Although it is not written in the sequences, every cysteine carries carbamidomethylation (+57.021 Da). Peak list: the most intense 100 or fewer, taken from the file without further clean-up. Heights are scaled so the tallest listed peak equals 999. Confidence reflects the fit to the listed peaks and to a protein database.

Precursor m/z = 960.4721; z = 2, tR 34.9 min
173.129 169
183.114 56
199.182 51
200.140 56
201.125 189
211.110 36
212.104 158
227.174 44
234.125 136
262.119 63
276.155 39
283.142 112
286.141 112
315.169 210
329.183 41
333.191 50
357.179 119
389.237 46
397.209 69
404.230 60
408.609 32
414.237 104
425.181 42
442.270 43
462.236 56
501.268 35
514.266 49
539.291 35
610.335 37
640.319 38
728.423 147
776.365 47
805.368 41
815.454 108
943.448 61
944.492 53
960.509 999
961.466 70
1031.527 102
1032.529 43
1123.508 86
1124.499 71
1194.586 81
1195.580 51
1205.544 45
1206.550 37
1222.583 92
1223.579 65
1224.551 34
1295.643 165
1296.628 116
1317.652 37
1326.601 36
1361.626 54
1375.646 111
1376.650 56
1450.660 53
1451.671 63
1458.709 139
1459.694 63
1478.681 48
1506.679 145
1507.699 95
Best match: SINFYTYSESPLEIEK
Assignment confidence: secure
Bonds covered: 11 of 15
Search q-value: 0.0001
Residues whose order the peaks leave open: S1-I2, P11-E13, E15-K16
Fragment annotation:
ion	m/z
a2	173.129
b2-H2O	183.114
b2	201.125
y2	276.155
b3	315.169
y3	389.237
int. NFY	425.181
b4	462.236
y6	728.423
y7	815.454
y8	944.492
y9	1031.527
y9 13C	1032.529
y10	1194.586
y10 13C	1195.580
y11	1295.643
y12	1458.709

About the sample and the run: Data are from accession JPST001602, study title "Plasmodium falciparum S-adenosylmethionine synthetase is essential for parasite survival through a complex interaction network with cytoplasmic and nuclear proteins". Recorded for this sample: organism: Plasmodium falciparum; strain: NF54; extract: streptavidin pull-down of biotinylated proteins; method: nanoLC-MS/MS Orbitrap Exploris 480 DDA positive mode. Proteolytic enzyme: trypsin. The technique used to fragment the peptides was HCD.